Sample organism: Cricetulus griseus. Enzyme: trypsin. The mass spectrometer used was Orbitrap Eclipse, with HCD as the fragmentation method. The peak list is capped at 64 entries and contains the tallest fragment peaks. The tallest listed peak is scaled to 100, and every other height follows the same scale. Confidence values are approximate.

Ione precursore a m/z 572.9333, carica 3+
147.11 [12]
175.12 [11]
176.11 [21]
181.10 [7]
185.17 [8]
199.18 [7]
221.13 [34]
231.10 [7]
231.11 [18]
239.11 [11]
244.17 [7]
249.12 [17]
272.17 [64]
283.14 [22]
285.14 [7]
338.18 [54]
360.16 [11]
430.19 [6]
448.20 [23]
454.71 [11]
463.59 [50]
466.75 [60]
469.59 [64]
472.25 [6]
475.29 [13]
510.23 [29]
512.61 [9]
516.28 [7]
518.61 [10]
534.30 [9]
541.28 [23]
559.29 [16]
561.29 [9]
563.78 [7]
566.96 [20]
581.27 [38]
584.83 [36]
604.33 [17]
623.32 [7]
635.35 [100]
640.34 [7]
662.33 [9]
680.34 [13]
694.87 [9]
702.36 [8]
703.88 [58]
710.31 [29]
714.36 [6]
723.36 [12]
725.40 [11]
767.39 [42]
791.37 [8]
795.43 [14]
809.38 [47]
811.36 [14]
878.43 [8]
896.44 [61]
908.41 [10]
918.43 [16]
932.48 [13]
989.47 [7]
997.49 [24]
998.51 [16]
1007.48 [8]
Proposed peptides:
#1 ADGVHTVEPTEAGDYR, probability 99%
Modifications: none; Mass error: +1.7 ppm; Backbone bonds with an ion: 8 of 15; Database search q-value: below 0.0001; Neutral mass: 1715.778 Da; Residues the ladder does not order: A1-T6, E11-A12, G13-D14
Fragment ions: 338.18: y2, 809.38: b8, 581.27: b6, 510.23: y4, 710.31: y6, 811.36: y7, 680.34: b7, 175.12: y1, 454.71: y8++, 908.41: y8, 662.33: b7-H2O, 1007.48: b10, 791.37: b8-H2O, 989.47: b10-H2O